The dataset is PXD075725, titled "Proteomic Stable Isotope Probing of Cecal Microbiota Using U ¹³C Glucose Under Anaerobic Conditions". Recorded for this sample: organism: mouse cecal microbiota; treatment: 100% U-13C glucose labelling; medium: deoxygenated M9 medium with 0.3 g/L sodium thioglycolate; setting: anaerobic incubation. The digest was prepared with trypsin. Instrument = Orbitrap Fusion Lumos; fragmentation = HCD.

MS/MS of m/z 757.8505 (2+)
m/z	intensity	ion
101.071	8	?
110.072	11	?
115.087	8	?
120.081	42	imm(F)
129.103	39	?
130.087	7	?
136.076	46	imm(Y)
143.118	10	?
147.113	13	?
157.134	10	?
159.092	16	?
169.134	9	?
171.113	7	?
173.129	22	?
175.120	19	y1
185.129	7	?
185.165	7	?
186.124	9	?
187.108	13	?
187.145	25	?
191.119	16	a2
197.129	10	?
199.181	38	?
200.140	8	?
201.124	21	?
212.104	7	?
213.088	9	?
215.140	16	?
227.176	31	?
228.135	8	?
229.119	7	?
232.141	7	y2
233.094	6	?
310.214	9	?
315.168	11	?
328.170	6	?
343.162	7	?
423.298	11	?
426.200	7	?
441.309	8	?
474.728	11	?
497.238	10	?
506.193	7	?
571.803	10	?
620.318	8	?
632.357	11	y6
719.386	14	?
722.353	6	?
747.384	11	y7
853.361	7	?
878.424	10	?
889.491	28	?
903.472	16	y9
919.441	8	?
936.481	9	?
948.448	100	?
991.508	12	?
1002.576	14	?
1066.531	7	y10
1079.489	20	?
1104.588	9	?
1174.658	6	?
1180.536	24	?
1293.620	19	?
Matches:
- AFDDYGVDGVMIGR [90%]
Calculated mass: 1513.6871 Da; Share of listed intensity explained: 18%; Cleavages seen: 6 of 13; Precursor neutral mass: 1513.686 Da; Order not shown by the fragments: A1-D4, G6-V7, G9-I12